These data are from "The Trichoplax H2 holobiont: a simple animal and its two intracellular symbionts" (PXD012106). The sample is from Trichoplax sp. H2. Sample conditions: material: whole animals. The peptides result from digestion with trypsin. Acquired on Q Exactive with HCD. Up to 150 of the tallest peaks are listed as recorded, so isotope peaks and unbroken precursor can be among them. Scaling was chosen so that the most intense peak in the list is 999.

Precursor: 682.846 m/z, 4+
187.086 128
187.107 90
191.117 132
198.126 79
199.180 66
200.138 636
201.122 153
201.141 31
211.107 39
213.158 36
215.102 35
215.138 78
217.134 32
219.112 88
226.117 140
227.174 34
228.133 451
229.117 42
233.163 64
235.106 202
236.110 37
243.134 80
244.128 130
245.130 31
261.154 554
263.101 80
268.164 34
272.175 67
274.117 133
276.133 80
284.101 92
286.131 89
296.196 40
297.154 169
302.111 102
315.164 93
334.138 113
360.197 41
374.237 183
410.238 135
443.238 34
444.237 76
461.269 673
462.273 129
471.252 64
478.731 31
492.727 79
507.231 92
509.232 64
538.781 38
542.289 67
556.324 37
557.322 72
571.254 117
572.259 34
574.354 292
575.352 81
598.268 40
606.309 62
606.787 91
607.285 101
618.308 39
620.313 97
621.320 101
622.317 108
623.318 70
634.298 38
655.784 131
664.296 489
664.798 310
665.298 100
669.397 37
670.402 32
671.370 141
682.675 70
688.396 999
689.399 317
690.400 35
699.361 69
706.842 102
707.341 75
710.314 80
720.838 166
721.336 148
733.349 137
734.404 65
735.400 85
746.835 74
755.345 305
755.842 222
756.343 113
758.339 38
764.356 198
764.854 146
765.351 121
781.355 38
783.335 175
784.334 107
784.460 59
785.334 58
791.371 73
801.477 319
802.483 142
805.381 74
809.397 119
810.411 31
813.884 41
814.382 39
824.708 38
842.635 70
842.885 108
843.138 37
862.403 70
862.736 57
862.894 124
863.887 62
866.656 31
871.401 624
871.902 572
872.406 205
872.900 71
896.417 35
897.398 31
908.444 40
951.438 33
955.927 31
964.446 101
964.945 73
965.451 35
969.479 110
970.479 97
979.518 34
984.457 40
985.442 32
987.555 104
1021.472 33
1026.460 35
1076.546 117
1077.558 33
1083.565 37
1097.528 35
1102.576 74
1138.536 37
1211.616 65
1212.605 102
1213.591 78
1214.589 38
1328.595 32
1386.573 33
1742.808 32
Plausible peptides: {"NLKDFDNHLDDISVDWLNISINK": 0.99}
Modified residues: none | Chemical formula: C121H186N32O40 | Calculated mass: 2727.3504 Da | Backbone bonds with an ion: 17 of 22 | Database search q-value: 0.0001 | Source protein: MPN domain-containing protein (TRIADDRAFT_29978, B3S6U6) | Location: 172-194
Marked peaks:
* 187.107 = SV internal
* 200.138 = a2
* 201.122 = IS internal
* 201.141 = a2 13C
* 211.107 = b2-NH3
* 215.102 = VD internal
* 228.133 = b2
* 229.117 = LD internal
* 235.106 = DF-CO internal
* 236.110 = DF-CO internal 13C
* 244.128 = y2-NH3
* 245.130 = y2-NH3 13C
* 261.154 = y2
* 263.101 = DF internal
* 274.117 = DW-CO internal
* 297.154 = NIS-H2O internal
* 302.111 = DW internal
* 315.164 = NIS internal
* 374.237 = y3
* 444.237 = y4-NH3
* 461.269 = y4
* 462.273 = y4 13C
* 471.252 = b4
* 492.727 = b8++
* 557.322 = y5-NH3
* 574.354 = y5
* 575.352 = y5 13C
* 598.268 = b10-NH3++
* 606.787 = b10++
* 607.285 = b10++ 13C
* 655.784 = b11-NH3++
* 664.296 = b11++
* 664.798 = b11++ 13C
* 665.298 = b11++ 13C2
* 671.370 = y6-NH3
* 688.396 = y6
* 689.399 = y6 13C
* 690.400 = y6 13C2
* 720.838 = b12++
* 721.336 = b12++ 13C
* 733.349 = b6
* 755.345 = b13-H2O++
* 755.842 = b13-H2O++ 13C
* 756.343 = b13-H2O++ 13C2
* 764.356 = b13++
* 764.854 = b13++ 13C
* 765.351 = b13++ 13C2
* 784.460 = y7-NH3
* 801.477 = y7
* 802.483 = y7 13C
* 805.381 = b14-NH3++
* 813.884 = b14++
* 814.382 = b14++ 13C
* 862.403 = b15-H2O++
* 862.894 = b15-NH3++
* 871.401 = b15++
* 871.902 = b15++ 13C
* 872.406 = b15++ 13C2
* 872.900 = b15++ 13C3
* 955.927 = b16-NH3++
* 964.446 = b16++
* 964.945 = b16++ 13C
* 965.451 = b16++ 13C2
* 984.457 = b8
* 987.555 = y8
* 1097.528 = b9
* 1102.576 = y9